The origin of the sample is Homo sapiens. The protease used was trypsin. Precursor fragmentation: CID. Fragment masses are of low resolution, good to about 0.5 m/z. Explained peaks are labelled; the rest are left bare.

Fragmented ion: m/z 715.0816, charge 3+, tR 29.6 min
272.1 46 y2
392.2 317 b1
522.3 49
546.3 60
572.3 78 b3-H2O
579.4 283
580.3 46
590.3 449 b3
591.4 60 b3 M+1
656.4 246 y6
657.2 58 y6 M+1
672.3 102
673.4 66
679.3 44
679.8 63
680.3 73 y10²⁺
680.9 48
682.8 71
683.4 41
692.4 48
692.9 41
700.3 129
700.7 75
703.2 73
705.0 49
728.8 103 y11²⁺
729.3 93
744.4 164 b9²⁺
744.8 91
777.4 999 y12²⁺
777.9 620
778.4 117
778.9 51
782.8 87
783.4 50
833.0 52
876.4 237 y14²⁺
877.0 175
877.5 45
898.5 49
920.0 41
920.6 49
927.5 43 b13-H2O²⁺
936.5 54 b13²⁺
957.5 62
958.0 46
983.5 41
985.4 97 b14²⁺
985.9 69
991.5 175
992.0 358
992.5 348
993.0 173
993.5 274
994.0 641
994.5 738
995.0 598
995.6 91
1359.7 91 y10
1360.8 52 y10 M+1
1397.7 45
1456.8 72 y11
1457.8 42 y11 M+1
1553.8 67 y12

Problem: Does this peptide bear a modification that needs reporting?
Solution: Yes. Present: a TMTpro tag on the N-terminus and a TMTpro tag on K9.

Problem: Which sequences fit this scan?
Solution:
1) (tmtpro)-SPTPPPSSK(tmtpro)PSSIPR (confidence 99%)

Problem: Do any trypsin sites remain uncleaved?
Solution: Zero.